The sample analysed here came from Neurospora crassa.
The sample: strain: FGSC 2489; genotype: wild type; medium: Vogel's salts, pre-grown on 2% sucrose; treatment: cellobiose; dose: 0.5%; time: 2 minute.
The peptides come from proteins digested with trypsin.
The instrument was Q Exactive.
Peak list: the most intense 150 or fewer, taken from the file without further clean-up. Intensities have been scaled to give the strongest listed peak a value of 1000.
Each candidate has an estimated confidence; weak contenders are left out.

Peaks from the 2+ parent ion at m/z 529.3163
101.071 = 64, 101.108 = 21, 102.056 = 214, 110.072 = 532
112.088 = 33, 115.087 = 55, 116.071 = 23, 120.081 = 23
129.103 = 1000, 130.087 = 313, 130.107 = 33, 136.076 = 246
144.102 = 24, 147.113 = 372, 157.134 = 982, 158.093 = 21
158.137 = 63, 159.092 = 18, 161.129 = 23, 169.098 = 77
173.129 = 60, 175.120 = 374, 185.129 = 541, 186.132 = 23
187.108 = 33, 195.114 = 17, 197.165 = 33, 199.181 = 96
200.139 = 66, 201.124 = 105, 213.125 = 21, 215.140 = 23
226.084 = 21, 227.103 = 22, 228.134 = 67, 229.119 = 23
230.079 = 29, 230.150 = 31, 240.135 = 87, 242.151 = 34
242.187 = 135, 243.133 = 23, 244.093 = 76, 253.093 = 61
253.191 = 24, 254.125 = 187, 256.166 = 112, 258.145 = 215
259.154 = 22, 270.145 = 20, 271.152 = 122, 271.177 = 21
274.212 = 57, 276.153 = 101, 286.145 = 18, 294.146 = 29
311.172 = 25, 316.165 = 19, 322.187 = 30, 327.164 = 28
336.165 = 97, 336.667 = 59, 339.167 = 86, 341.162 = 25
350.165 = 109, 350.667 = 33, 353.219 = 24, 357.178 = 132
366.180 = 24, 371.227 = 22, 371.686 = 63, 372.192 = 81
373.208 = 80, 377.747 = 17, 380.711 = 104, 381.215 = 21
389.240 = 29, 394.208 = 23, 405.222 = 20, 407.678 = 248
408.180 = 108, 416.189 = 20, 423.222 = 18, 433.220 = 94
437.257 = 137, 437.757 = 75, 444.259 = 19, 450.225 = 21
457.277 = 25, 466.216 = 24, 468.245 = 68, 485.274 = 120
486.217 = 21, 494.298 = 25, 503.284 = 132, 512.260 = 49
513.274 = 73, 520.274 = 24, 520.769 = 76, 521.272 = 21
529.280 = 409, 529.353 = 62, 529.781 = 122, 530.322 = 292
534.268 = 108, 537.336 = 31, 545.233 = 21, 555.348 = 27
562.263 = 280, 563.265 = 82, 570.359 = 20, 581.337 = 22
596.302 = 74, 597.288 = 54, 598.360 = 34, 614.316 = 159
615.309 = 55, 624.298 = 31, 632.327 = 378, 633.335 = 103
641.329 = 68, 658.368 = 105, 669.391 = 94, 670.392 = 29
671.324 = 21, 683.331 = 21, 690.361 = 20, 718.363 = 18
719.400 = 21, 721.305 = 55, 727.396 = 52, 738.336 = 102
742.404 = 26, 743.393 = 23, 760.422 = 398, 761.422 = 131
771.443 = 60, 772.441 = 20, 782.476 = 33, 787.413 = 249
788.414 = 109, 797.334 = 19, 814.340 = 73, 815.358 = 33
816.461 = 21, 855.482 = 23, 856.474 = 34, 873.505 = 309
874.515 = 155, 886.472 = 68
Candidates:
  ALLKENLEK: very strong, 99%
PTMs: none | Molecular formula: C47H84N12O15 | Intensity explained: 47% | Taxon: Neurospora crassa | Neutral mass: 1056.618 Da | Order not shown by the fragments: A1-L2
Marked peaks: immonium K at 101.108; immonium E at 102.056; y1-H2O at 129.103; y1-NH3 at 130.087; y1-H2O 13C at 130.107; y1 at 147.113; a2 at 157.134; a2 13C at 158.137; b2 at 185.129; b2 13C at 186.132; y2-H2O at 258.145; y2 at 276.153; int ENL-H2O at 339.167; int ENL at 357.178; y3-H2O at 371.227; y6(2+) at 380.711; y6(2+) 13C at 381.215; y3 at 389.240; y7(2+) at 437.257; y7(2+) 13C at 437.757; y4-H2O at 485.274; int ENLE at 486.217; y4 at 503.284; b5-H2O at 537.336; b5 at 555.348; y5-H2O at 614.316; y5 at 632.327; y5 13C at 633.335; b6 at 669.391; b6 13C at 670.392; y6-H2O at 742.404; y6-NH3 at 743.393; y6 at 760.422; y6 13C at 761.422; b7 at 782.476; y7-NH3 at 856.474; y7 at 873.505; y7 13C at 874.515